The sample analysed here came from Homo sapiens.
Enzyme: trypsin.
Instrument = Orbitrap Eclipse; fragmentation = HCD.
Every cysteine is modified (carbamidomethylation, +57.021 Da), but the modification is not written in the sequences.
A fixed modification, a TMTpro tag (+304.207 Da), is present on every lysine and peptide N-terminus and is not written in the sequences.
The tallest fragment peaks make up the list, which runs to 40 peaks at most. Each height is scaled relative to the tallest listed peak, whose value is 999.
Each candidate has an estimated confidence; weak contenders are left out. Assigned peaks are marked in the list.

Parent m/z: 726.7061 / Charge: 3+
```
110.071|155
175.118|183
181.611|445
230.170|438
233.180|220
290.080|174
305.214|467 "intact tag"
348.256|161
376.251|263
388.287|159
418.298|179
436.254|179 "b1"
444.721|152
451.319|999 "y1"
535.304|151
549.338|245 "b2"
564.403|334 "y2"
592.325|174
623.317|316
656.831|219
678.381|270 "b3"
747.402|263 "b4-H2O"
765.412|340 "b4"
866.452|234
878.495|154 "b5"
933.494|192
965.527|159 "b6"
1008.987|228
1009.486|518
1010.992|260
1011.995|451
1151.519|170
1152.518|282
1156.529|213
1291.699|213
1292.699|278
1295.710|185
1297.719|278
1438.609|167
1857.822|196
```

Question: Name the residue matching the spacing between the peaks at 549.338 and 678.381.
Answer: Observed 129.043, residue mass 129.043, matched to glutamate (E).

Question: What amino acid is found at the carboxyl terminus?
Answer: The residue is lysine (K).

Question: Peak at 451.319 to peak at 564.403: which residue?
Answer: A residue mass of 113.084, that of leucine or isoleucine (L/I), matches the observed gap of 113.084.

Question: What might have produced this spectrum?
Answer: MLESLSCECEAIK [0.99]

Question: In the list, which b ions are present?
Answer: b1, b2, b3, b4, b5 and b6.